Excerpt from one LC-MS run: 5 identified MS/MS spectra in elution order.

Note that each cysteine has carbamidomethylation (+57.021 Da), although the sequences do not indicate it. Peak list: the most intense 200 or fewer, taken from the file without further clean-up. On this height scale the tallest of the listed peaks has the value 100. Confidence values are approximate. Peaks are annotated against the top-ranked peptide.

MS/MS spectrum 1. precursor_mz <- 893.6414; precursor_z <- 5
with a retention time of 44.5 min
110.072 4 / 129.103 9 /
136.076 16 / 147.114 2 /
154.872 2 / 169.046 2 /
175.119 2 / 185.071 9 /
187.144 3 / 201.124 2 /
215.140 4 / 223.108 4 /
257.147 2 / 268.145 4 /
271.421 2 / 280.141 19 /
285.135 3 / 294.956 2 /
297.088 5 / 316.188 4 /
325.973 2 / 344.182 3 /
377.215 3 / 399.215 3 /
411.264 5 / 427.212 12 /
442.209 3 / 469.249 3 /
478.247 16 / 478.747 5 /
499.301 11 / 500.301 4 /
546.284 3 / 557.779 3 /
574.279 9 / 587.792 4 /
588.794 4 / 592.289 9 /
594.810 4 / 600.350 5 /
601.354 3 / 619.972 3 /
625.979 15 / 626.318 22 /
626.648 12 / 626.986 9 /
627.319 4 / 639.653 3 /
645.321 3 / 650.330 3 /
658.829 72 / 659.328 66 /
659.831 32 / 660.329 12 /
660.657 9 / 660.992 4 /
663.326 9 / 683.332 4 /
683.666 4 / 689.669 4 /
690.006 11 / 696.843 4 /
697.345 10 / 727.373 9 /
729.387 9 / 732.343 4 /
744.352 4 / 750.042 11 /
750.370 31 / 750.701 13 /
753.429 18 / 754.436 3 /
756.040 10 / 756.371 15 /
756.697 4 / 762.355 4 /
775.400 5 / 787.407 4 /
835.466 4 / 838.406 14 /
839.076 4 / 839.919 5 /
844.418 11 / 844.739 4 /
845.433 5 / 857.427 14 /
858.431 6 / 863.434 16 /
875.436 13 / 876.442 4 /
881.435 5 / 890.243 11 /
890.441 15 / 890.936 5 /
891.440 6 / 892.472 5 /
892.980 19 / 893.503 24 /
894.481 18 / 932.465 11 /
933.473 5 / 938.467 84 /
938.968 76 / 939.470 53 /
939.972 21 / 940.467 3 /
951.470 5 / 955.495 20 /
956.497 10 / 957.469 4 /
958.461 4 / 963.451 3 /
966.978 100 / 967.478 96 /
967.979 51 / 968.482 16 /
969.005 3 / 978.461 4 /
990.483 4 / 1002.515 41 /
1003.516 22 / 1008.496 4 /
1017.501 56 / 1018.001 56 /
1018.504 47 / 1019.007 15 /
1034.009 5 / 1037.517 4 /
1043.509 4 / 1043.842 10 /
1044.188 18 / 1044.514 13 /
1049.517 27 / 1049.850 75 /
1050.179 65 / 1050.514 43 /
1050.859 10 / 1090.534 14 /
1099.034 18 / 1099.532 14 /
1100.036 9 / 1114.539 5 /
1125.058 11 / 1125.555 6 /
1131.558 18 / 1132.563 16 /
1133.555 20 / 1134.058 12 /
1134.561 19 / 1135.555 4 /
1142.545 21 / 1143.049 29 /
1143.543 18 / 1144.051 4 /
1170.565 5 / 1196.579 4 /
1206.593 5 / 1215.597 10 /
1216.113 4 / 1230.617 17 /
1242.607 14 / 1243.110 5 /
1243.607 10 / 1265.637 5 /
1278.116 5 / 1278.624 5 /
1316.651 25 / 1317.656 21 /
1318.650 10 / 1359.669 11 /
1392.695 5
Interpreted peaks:
175.12 → y1
499.30 → y4
600.35 → y5
729.39 → y6
955.50 → y8
478.25 → y8 2+
1392.70 → y12
696.84 → y12 2+
938.47 → y16 2+
625.98 → y16 3+
966.98 → y17 2+
1017.50 → y18 2+
1099.03 → y19 2+
1142.55 → y20 2+
1242.61 → y22 2+
1278.12 → y23 2+
1049.52 → y28 3+
280.14 → b3
427.21 → b4
574.28 → b5
762.36 → b7
875.44 → b8
690.01 → b18 3+
844.74 → b22 3+
1170.57 → b31 3+
469.25 → y8-H2O 2+
881.44 → y15-NH3 2+
958.46 → y17-NH3 2+
1008.50 → y18-H2O 2+
1090.53 → y19-NH3 2+
1133.56 → y20-H2O 2+
744.35 → b7-H2O
857.43 → b8-H2O
557.78 → b10-H2O 2+
399.22 → a4
546.28 → a5
890.24 → parent-NH3 5+
187.14 → internal TL-CO
201.12 → internal SI
215.14 → internal TL
285.14 → internal HF
592.29 → internal PQTHQ
663.33 → internal PQTHQA
110.07 → immonium H
136.08 → immonium Y
478.75 → y8 2+ iso1
500.30 → y4 iso1
601.35 → y5 iso1
626.32 → y16 3+ iso1
626.65 → y16 3+ iso2
626.99 → y16 3+ iso3
858.43 → b8-H2O iso1
876.44 → b8 iso1
890.44 → parent-NH3 5+ iso1
938.97 → y16 2+ iso1
939.47 → y16 2+ iso2
939.97 → y16 2+ iso3
956.50 → y8 iso1
967.48 → y17 2+ iso1
967.98 → y17 2+ iso2
968.48 → y17 2+ iso3
1018.00 → y18 2+ iso1
1018.50 → y18 2+ iso2
1019.01 → y18 2+ iso3
1049.85 → y28 3+ iso1
1050.18 → y28 3+ iso2
1050.51 → y28 3+ iso3
1099.53 → y19 2+ iso1
1100.04 → y19 2+ iso2
1134.06 → y20-H2O 2+ iso1
1134.56 → y20-H2O 2+ iso2
1143.05 → y20 2+ iso1
1143.54 → y20 2+ iso2
1144.05 → y20 2+ iso3
1243.11 → y22 2+ iso1
1243.61 → y22 2+ iso2
1278.62 → y23 2+ iso1
Leading candidate: AAHFFSTLKEWPQTHQASISYTGPTERPPNEPEETPVQR (prob. 99%)
Error: +3.0 ppm

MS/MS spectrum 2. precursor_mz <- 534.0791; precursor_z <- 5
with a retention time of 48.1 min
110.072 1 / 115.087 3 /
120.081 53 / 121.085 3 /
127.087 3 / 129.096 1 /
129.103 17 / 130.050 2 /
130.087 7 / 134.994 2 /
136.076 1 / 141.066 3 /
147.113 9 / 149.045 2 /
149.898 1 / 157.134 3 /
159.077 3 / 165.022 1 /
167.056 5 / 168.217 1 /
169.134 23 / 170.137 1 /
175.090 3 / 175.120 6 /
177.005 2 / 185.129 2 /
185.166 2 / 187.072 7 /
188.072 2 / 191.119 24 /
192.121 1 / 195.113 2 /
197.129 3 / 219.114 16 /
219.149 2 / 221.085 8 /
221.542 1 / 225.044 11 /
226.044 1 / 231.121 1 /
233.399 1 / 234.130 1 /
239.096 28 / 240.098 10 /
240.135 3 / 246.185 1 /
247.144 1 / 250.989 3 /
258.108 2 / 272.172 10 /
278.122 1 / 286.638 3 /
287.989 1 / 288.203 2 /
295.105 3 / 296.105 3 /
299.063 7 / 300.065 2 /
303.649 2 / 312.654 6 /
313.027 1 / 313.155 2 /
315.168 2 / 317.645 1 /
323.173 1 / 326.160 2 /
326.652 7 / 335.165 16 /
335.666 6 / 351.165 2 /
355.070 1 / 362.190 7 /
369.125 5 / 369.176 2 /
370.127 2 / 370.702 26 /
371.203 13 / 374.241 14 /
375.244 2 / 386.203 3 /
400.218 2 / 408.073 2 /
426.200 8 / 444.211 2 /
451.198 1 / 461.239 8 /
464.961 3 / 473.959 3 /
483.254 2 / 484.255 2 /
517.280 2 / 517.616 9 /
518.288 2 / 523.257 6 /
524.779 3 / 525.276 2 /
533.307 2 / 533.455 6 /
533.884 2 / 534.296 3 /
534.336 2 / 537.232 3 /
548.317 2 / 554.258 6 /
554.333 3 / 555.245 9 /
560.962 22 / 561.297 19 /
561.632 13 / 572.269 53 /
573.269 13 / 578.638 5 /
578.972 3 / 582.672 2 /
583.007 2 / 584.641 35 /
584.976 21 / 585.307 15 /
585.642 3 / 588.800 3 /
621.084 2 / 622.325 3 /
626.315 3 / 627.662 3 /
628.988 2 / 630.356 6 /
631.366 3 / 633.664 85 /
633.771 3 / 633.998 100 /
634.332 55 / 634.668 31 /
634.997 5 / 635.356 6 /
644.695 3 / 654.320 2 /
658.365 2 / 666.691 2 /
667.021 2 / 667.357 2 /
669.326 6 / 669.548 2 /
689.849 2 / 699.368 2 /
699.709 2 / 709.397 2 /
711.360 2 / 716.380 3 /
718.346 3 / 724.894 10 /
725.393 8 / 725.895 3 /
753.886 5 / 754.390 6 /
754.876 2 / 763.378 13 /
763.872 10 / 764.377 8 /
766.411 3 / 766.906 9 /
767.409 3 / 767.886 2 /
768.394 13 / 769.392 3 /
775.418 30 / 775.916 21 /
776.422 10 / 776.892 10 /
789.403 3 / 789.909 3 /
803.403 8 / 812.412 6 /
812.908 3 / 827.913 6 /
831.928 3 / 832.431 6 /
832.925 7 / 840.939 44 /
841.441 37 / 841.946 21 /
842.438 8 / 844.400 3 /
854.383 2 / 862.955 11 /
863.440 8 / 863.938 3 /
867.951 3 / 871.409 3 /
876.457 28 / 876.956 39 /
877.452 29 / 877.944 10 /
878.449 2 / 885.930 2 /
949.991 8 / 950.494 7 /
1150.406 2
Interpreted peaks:
147.11 → y1
246.19 → y2
374.24 → y4
724.89 → y13 2+
775.42 → y14 2+
517.28 → y14 3+
840.94 → y15 2+
560.96 → y15 3+
876.46 → y16 2+
584.64 → y16 3+
949.99 → y17 2+
633.66 → y17 3+
666.69 → y18 3+
187.07 → b2
315.17 → b3
444.21 → b4
572.27 → b5
286.64 → b5 2+
669.33 → b6
335.17 → b6 2+
768.39 → b7
129.10 → y1-H2O
130.09 → y1-NH3
716.38 → y13-NH3 2+
766.41 → y14-H2O 2+
766.91 → y14-NH3 2+
831.93 → y15-H2O 2+
832.43 → y15-NH3 2+
867.95 → y16-NH3 2+
426.20 → b4-H2O
554.26 → b5-H2O
555.25 → b5-NH3
278.12 → b5-NH3 2+
326.16 → b6-H2O 2+
326.65 → b6-NH3 2+
159.08 → a2
169.13 → internal PV-CO
191.12 → internal FA-CO
197.13 → internal PV
219.11 → internal FA
219.15 → internal VF-CO
240.10 → internal EQ-H2O
247.14 → internal VF
258.11 → internal EQ
386.20 → internal KEQ
120.08 → immonium F
121.09 → immonium F iso1
170.14 → internal PV-CO iso1
192.12 → internal FA-CO iso1
335.67 → b6 2+ iso1
375.24 → y4 iso1
561.30 → y15 3+ iso1
561.63 → y15 3+ iso2
573.27 → b5 iso1
584.98 → y16 3+ iso1
585.31 → y16 3+ iso2
585.64 → y16 3+ iso3
634.00 → y17 3+ iso1
634.33 → y17 3+ iso2
634.67 → y17 3+ iso3
667.02 → y18 3+ iso1
667.36 → y18 3+ iso2
725.39 → y13 2+ iso1
725.90 → y13 2+ iso2
767.41 → y14-NH3 2+ iso1
769.39 → b7 iso1
775.92 → y14 2+ iso1
776.42 → y14 2+ iso2
841.44 → y15 2+ iso1
841.95 → y15 2+ iso2
876.96 → y16 2+ iso1
877.45 → y16 2+ iso2
950.49 → y17 2+ iso1
Leading candidate: GEKEQPVFAMTGLRWGSFRDAGVK (prob. 90%)
Error: +5.9 ppm

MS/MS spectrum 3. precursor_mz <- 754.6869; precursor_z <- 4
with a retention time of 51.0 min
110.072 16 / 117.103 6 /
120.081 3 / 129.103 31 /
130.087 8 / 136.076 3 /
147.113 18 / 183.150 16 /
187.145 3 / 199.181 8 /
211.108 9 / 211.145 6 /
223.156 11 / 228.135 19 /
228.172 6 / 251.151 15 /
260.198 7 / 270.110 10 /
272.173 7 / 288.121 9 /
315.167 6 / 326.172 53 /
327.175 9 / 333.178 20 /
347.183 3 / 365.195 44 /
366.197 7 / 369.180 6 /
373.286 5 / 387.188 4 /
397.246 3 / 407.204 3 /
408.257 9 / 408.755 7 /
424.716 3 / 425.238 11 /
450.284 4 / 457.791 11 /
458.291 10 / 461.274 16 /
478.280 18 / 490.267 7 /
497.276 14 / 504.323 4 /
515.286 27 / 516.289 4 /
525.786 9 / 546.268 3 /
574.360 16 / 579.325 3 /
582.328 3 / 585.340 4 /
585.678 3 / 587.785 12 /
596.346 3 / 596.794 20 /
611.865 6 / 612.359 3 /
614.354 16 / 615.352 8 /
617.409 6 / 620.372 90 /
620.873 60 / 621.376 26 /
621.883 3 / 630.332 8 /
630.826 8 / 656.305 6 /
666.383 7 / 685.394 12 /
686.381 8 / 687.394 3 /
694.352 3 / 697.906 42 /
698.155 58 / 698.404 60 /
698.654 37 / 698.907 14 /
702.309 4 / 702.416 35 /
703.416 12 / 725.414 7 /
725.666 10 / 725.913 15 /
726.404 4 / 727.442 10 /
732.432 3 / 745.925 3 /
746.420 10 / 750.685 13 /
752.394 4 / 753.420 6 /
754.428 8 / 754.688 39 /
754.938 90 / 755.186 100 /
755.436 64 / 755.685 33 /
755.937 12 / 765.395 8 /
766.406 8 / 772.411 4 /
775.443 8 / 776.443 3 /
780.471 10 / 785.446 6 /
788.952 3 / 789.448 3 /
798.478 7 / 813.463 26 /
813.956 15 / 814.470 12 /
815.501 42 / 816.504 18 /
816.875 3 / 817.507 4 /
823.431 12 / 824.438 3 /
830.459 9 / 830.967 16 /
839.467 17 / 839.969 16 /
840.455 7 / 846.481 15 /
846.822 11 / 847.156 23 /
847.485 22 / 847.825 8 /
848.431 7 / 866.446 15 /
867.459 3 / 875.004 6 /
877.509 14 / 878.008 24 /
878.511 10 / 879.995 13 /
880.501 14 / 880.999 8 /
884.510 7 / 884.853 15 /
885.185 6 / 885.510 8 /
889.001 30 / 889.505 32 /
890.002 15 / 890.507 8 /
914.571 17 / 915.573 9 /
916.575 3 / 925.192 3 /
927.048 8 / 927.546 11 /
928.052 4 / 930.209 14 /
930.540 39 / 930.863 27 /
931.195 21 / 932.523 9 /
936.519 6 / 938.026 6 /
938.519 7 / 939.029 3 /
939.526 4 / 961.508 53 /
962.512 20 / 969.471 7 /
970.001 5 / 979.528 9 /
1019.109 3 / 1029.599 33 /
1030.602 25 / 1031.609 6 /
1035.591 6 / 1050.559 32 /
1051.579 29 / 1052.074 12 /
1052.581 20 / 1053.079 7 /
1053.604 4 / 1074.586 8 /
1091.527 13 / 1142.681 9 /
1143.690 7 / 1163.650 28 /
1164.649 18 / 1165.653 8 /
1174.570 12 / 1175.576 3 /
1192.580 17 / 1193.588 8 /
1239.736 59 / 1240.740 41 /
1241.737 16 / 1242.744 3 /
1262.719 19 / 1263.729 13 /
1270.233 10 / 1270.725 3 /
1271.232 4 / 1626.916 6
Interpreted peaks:
147.11 → y1
333.18 → y3
461.27 → y4
574.36 → y5
702.42 → y6
815.50 → y7
408.26 → y7 2+
914.57 → y8
457.79 → y8 2+
1029.60 → y9
1142.68 → y10
1239.74 → y11
620.37 → y11 2+
813.46 → y15 2+
877.51 → y16 2+
585.34 → y16 3+
927.05 → y17 2+
1019.11 → y19 2+
884.51 → y25 3+
930.21 → y26 3+
697.91 → y26 4+
228.14 → b2
365.20 → b3
478.28 → b4
579.33 → b5
694.35 → b6
765.40 → b7
866.45 → b8
979.53 → b9
490.27 → b9 2+
1050.56 → b10
525.79 → b10 2+
1163.65 → b11
582.33 → b11 2+
1262.72 → b12
788.95 → b15 2+
839.47 → b16 2+
889.00 → b17 2+
1051.58 → b20 2+
129.10 → y1-H2O
130.09 → y1-NH3
315.17 → y3-H2O
685.39 → y6-NH3
798.48 → y7-NH3
611.87 → y11-NH3 2+
211.11 → b2-NH3
347.18 → b3-H2O
848.43 → b8-H2O
424.72 → b8-H2O 2+
961.51 → b9-H2O
687.39 → b13-NH3 2+
830.46 → b16-H2O 2+
880.00 → b17-H2O 2+
450.28 → a4
754.69 → parent 4+
183.15 → internal PL-CO
211.15 → internal PL
223.16 → internal HI-CO
228.17 → internal VK
251.15 → internal HI
270.11 → internal TDA-H2O
288.12 → internal TDA
326.17 → internal PLD
387.19 → internal GETV
666.38 → internal PLDVLQ
110.07 → immonium H
327.18 → internal PLD iso1
366.20 → b3 iso1
408.76 → y7 2+ iso1
458.29 → y8 2+ iso1
585.68 → y16 3+ iso1
620.87 → y11 2+ iso1
621.38 → y11 2+ iso2
621.88 → y11 2+ iso3
698.16 → y26 4+ iso1
698.40 → y26 4+ iso2
698.65 → y26 4+ iso3
703.42 → y6 iso1
754.94 → parent 4+ iso1
755.19 → parent 4+ iso2
755.44 → parent 4+ iso3
789.45 → b15 2+ iso1
816.50 → y7 iso1
817.51 → y7 iso2
830.97 → b16-H2O 2+ iso1
839.97 → b16 2+ iso1
878.01 → y16 2+ iso1
878.51 → y16 2+ iso2
880.50 → b17-H2O 2+ iso1
881.00 → b17-H2O 2+ iso2
889.51 → b17 2+ iso1
890.00 → b17 2+ iso2
890.51 → b17 2+ iso3
915.57 → y8 iso1
916.58 → y8 iso2
927.55 → y17 2+ iso1
928.05 → y17 2+ iso2
930.54 → y26 3+ iso1
962.51 → b9-H2O iso1
1030.60 → y9 iso1
1031.61 → y9 iso2
1052.07 → b20 2+ iso1
1052.58 → b20 2+ iso2
1053.08 → b20 2+ iso3
1143.69 → y10 iso1
1164.65 → b11 iso1
1165.65 → b11 iso2
1240.74 → y11 iso1
1241.74 → y11 iso2
1242.74 → y11 iso3
1263.73 → b12 iso1
Leading candidate: VQHITDATLAIVKGETVPLDVLQIKGEK (prob. 99%)
Error: +5.6 ppm

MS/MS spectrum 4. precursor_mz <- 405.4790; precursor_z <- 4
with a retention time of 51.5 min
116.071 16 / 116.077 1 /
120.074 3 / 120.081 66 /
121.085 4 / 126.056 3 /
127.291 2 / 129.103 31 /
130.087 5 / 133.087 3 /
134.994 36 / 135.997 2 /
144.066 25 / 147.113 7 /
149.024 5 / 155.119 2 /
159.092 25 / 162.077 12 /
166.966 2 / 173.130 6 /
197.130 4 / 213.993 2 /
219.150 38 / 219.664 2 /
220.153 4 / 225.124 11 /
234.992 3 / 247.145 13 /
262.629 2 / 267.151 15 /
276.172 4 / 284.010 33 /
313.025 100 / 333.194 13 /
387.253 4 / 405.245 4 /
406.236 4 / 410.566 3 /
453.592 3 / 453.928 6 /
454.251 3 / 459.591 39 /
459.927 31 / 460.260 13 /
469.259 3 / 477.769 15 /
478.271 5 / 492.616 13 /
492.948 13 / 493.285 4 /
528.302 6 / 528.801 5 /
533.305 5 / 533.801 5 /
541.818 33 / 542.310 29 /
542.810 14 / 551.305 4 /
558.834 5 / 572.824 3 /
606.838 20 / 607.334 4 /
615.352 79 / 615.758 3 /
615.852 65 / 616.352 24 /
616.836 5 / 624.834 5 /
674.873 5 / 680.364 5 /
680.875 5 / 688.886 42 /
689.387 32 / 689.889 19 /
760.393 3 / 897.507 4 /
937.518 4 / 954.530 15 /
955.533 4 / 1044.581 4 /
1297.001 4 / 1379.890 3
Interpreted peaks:
147.11 → y1
333.19 → y2
954.53 → y7
477.77 → y7 2+
541.82 → y8 2+
615.35 → y9 2+
410.57 → y9 3+
688.89 → y10 2+
459.59 → y10 3+
492.62 → y11 3+
144.07 → b1
129.10 → y1-H2O
130.09 → y1-NH3
469.26 → y7-NH3 2+
533.31 → y8-NH3 2+
606.84 → y9-NH3 2+
225.12 → b2-H2O
116.07 → a1
219.15 → internal VF-CO
247.15 → internal VF
276.17 → internal FK
120.08 → immonium F
159.09 → immonium W
121.09 → immonium F iso1
220.15 → internal VF-CO iso1
459.93 → y10 3+ iso1
460.26 → y10 3+ iso2
478.27 → y7 2+ iso1
492.95 → y11 3+ iso1
493.29 → y11 3+ iso2
607.33 → y9-NH3 2+ iso1
615.85 → y9 2+ iso1
616.35 → y9 2+ iso2
689.39 → y10 2+ iso1
689.89 → y10 2+ iso2
955.53 → y7 iso1
Leading candidate: (ac)-TVFFKTLRNHWK (prob. 99%)
Error: +5.5 ppm

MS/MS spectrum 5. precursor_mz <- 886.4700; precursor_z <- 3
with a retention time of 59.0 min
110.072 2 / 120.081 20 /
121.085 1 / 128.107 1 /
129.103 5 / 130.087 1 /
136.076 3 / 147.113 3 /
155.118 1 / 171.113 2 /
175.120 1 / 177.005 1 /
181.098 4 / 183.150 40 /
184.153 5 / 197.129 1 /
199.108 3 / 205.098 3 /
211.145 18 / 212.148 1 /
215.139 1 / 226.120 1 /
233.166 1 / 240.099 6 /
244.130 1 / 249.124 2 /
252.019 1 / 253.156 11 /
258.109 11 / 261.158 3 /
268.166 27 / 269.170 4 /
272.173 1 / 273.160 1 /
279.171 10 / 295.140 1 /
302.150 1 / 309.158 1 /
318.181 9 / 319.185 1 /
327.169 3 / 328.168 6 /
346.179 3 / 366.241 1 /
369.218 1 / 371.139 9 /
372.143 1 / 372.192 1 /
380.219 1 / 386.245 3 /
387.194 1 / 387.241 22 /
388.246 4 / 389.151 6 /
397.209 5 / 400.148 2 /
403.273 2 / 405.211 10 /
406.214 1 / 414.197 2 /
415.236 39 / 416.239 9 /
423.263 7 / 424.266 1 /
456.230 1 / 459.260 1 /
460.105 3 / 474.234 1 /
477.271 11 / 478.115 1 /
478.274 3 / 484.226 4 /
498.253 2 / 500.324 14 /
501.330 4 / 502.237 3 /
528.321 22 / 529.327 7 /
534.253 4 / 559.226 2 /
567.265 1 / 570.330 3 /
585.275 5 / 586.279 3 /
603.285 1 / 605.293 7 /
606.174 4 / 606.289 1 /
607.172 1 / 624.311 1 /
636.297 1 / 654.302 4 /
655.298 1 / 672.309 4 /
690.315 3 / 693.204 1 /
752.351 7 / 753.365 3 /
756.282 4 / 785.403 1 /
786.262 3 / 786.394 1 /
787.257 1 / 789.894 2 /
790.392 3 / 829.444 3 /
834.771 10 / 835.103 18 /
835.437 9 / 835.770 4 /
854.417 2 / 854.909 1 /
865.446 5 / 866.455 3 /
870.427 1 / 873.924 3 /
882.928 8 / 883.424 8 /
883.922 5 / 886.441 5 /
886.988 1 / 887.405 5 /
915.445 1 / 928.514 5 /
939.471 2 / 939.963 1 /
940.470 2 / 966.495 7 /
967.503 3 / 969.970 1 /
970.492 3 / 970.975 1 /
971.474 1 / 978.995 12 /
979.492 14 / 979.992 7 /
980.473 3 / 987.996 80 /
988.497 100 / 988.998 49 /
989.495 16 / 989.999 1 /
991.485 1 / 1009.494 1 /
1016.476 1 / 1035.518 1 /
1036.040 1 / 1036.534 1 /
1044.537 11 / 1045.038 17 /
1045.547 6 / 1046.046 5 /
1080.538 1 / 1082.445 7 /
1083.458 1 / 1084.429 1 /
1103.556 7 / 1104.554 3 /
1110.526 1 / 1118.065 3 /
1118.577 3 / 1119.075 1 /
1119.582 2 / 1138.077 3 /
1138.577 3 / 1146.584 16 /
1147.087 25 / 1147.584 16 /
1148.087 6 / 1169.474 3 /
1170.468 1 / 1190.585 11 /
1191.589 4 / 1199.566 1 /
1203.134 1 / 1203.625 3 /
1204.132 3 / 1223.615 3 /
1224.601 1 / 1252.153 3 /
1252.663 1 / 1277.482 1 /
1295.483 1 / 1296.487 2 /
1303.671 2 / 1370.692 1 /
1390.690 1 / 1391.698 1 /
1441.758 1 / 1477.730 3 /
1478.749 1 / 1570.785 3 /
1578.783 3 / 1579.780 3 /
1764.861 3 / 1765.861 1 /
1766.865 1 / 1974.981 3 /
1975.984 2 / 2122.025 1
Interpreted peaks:
147.11 → y1
261.16 → y2
318.18 → y3
405.21 → y4
534.25 → y5
605.29 → y6
865.45 → y8
966.50 → y9
1103.56 → y10
1190.59 → y11
1303.67 → y12
1390.69 → y13
1477.73 → y14
1578.78 → y15
789.89 → y15 2+
854.42 → y16 2+
1764.86 → y17
882.93 → y17 2+
939.47 → y18 2+
1974.98 → y19
988.00 → y19 2+
1044.54 → y20 2+
1118.07 → y21 2+
1146.58 → y22 2+
1203.13 → y23 2+
834.77 → y24 3+
253.16 → b2
366.24 → b3
423.26 → b4
570.33 → b5
129.10 → y1-H2O
130.09 → y1-NH3
244.13 → y2-NH3
873.92 → y17-H2O 2+
979.00 → y19-H2O 2+
1138.08 → y22-NH3 2+
128.11 → a1
268.17 → internal PIG
397.21 → internal PLGE
415.24 → internal PIGF
528.32 → internal PIGFI
110.07 → immonium H
120.08 → immonium F
121.09 → immonium F iso1
269.17 → internal PIG iso1
319.19 → y3 iso1
406.21 → y4 iso1
416.24 → internal PIGF iso1
424.27 → b4 iso1
529.33 → internal PIGFI iso1
835.10 → y24 3+ iso1
835.44 → y24 3+ iso2
835.77 → y24 3+ iso3
866.46 → y8 iso1
883.42 → y17 2+ iso1
883.92 → y17 2+ iso2
967.50 → y9 iso1
979.49 → y19-H2O 2+ iso1
979.99 → y19-H2O 2+ iso2
988.50 → y19 2+ iso1
989.00 → y19 2+ iso2
989.50 → y19 2+ iso3
1045.04 → y20 2+ iso1
1045.55 → y20 2+ iso2
1046.05 → y20 2+ iso3
1104.55 → y10 iso1
1138.58 → y22-NH3 2+ iso1
1147.09 → y22 2+ iso1
1147.58 → y22 2+ iso2
1148.09 → y22 2+ iso3
1191.59 → y11 iso1
1203.63 → y23 2+ iso1
1204.13 → y23 2+ iso2
1391.70 → y13 iso1
1579.78 → y15 iso1
1765.86 → y17 iso1
1766.87 → y17 iso2
1975.98 → y19 iso1
Leading candidate: (ac)-IPIGFIPLGETSSLSHTLFAESGNK (prob. 99%)
Error: +5.0 ppm

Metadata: In terms of species, the sample is from Homo sapiens. Digestion enzyme: trypsin. Fragmentation used: HCD.